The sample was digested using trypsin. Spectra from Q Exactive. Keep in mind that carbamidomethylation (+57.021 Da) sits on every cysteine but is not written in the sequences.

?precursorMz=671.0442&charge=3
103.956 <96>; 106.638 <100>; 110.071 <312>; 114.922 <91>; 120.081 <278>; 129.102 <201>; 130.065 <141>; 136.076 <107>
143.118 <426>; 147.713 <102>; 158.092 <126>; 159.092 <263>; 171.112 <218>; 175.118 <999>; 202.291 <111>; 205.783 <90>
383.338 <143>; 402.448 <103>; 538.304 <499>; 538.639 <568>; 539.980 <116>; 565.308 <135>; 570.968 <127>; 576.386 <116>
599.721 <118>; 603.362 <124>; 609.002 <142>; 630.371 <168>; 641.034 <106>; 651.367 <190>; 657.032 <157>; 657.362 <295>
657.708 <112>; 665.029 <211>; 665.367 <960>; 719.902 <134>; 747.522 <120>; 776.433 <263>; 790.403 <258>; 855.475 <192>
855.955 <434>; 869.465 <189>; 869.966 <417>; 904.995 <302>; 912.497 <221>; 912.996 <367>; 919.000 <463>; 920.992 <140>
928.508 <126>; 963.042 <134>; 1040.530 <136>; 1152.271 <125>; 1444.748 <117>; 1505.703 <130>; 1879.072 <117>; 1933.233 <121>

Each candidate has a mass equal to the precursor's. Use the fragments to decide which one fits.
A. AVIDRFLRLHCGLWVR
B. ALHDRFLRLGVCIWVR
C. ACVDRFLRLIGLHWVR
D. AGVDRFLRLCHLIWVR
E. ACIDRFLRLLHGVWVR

AVIDRFLRLHCGLWVR, candidate A. Matched ions (b and y): 10 for A, 5 for B, 5 for C, 5 for D and 4 for E.

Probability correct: 99%
Fragment annotation:
| m/z | ion |
|---|---|
| 175.118 | y1+ |
| 630.371 | y5+ |
| 790.403 | y6+ |
| 1040.530 | y8+ |
| 920.992 | y14++ |
| 171.112 | b2+ |
| 719.902 | b12++ |
| 776.433 | b13++ |
| 869.465 | b14++ |
| 919.000 | b15++ |
| 158.092 | y1-NH3+ |
| 855.475 | y13-H2O++ |
| 855.955 | y13-NH3++ |
| 912.497 | y14-NH3++ |
| 538.304 | b5-NH3+ |
| 143.118 | a2+ |
| 665.029 | prec-H2O+++ |
| 665.367 | prec-NH3+++ |
| 110.071 | immonium H |
| 120.081 | immonium F |
| 159.092 | immonium W |
| 912.996 | y14-NH3++ iso1 |